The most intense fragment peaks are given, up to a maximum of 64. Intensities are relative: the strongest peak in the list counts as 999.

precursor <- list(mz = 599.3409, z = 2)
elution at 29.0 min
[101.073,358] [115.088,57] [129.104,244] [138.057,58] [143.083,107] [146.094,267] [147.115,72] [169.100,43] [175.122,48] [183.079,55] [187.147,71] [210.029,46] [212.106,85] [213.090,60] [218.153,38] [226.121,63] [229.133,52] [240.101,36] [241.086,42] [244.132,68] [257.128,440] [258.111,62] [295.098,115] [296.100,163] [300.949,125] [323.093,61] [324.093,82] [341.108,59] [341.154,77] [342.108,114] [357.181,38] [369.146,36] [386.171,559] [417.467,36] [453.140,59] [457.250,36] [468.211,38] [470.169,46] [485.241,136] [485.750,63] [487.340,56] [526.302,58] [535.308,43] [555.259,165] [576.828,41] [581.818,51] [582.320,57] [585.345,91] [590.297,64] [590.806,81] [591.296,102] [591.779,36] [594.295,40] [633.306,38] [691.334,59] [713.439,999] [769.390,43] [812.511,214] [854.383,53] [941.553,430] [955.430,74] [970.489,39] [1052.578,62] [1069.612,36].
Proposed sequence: (+57.02)-AQEVPEAIRK
Posterior probability: 80%
Measured neutral mass: 1196.667 Da
Identified fragments:
[101.073,358](a1) [115.088,57](n/a) [129.104,244](y1-H2O) [138.057,58](n/a) [143.083,107](n/a) [146.094,267](n/a) [147.115,72](y1) [169.100,43](n/a) [175.122,48](n/a) [183.079,55](n/a) [187.147,71](n/a) [210.029,46](n/a) [212.106,85](n/a) [213.090,60](n/a) [218.153,38](n/a) [226.121,63](n/a) [229.133,52](a2) [240.101,36](b2-NH3) [241.086,42](n/a) [244.132,68](n/a) [257.128,440](b2) [258.111,62](QE internal) [295.098,115](n/a) [296.100,163](n/a) [300.949,125](n/a) [323.093,61](n/a) [324.093,82](n/a) [341.108,59](n/a) [341.154,77](n/a) [342.108,114](n/a) [357.181,38](QEV internal) [369.146,36](b3-NH3) [386.171,559](b3) [417.467,36](n/a) [453.140,59](n/a) [457.250,36](a4) [468.211,38](b4-NH3) [470.169,46](n/a) [485.241,136](b4) [485.750,63](n/a) [487.340,56](y4) [526.302,58](y9-H2O^2+) [535.308,43](y9^2+) [555.259,165](n/a) [576.828,41](n/a) [581.818,51](n/a) [582.320,57](n/a) [585.345,91](n/a) [590.297,64](n/a) [590.806,81](n/a) [591.296,102](n/a) [591.779,36](n/a) [594.295,40](n/a) [633.306,38](n/a) [691.334,59](n/a) [713.439,999](y6) [769.390,43](n/a) [812.511,214](y7) [854.383,53](n/a) [941.553,430](y8) [955.430,74](n/a) [970.489,39](n/a) [1052.578,62](y9-NH3) [1069.612,36](y9).

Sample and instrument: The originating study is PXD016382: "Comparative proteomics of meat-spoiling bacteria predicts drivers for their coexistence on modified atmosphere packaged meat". Sample details: material: bacterial cells; medium: meat simulation medium; time: exponential growth phase. The digest was prepared with trypsin. Spectra were recorded on Q Exactive HF-X using HCD fragmentation.